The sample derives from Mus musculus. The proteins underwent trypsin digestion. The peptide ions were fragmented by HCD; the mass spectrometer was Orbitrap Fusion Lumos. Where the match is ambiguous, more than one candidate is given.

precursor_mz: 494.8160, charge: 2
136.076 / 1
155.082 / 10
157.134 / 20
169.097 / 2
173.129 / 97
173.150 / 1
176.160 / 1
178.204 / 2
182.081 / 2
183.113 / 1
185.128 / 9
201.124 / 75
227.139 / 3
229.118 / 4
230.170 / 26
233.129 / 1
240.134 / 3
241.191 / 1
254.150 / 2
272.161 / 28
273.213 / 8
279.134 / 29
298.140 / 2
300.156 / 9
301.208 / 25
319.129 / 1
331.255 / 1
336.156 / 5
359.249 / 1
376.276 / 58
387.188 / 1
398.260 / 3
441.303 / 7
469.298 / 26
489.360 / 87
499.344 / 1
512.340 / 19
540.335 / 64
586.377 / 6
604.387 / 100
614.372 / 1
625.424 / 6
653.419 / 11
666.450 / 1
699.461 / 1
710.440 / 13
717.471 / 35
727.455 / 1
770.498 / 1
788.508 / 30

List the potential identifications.
  SLALDLK(+229.16) [99%]

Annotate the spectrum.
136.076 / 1 [n/a]
155.082 / 10 [n/a]
157.134 / 20 [int(LA-CO)]
169.097 / 2 [n/a]
173.129 / 97 [a2]
173.150 / 1 [n/a]
176.160 / 1 [n/a]
178.204 / 2 [n/a]
182.081 / 2 [n/a]
183.113 / 1 [b2-H2O]
185.128 / 9 [int(LA)]
201.124 / 75 [b2]
227.139 / 3 [n/a]
229.118 / 4 [int(LD)]
230.170 / 26 [intact tag]
233.129 / 1 [n/a]
240.134 / 3 [n/a]
241.191 / 1 [n/a]
254.150 / 2 [b3-H2O]
272.161 / 28 [b3]
273.213 / 8 [n/a]
279.134 / 29 [n/a]
298.140 / 2 [n/a]
300.156 / 9 [int(ALD)]
301.208 / 25 [n/a]
319.129 / 1 [n/a]
331.255 / 1 [n/a]
336.156 / 5 [n/a]
359.249 / 1 [y1-NH3]
376.276 / 58 [y1]
387.188 / 1 [n/a]
398.260 / 3 [n/a]
441.303 / 7 [n/a]
469.298 / 26 [n/a]
489.360 / 87 [y2]
499.344 / 1 [n/a]
512.340 / 19 [n/a]
540.335 / 64 [n/a]
586.377 / 6 [y3-H2O]
604.387 / 100 [y3]
614.372 / 1 [n/a]
625.424 / 6 [n/a]
653.419 / 11 [n/a]
666.450 / 1 [n/a]
699.461 / 1 [y4-H2O]
710.440 / 13 [n/a]
717.471 / 35 [y4]
727.455 / 1 [n/a]
770.498 / 1 [y5-H2O]
788.508 / 30 [y5]

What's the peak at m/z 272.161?
It is b3 at m/z 272.161: the first 3 residues (SLA), charge 1+.